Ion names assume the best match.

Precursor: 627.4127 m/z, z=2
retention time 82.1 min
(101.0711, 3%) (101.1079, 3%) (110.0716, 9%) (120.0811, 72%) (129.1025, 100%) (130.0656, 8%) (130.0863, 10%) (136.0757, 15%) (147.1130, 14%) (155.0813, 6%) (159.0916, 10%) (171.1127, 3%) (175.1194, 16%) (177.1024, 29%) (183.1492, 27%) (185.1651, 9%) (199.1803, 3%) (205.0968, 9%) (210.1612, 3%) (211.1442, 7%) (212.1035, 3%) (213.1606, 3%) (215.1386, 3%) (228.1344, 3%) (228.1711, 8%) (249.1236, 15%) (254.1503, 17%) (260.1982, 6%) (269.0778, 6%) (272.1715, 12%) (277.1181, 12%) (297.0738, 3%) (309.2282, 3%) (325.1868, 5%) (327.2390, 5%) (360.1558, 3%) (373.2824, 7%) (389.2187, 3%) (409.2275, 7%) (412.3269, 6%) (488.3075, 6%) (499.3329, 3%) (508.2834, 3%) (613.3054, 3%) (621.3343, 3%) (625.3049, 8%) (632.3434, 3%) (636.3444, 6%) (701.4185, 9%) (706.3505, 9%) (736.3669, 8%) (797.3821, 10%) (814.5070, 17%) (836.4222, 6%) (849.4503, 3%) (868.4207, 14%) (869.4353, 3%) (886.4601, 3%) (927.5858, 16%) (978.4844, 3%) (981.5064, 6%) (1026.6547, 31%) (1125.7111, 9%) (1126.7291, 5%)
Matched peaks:
147.1130 → y1 +K
260.1982 → y2 +L
373.2824 → y3 +L
488.3075 → y4 +D
701.4185 → y6 +NV
814.5070 → y7 +L
927.5858 → y8 +I
1026.6547 → y9 +V
228.1711 → b2 +KV
327.2390 → b3 +V
129.1025 → y1-H2O
130.0863 → y1-NH3
210.1612 → b2-H2O
211.1442 → b2-NH3
309.2282 → b3-H2O
101.1079 → a1
Interpretation: KVVILNVDLLK
Reliability: 0.99
Elemental formula: C59H108N14O15; Monoisotopic mass: 1252.8119 Da; Intensity explained: 36%; Backbone bonds with an ion: 8 of 10; Protein match: Protein RRP5 homolog (PDCD11, Q14690); Protein's organism: Homo sapiens; Residues the ladder does not order: K1-V2, N6-V7

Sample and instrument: The origin of the sample is Homo sapiens. Peptides were produced with trypsin as the protease. Fragmented using HCD.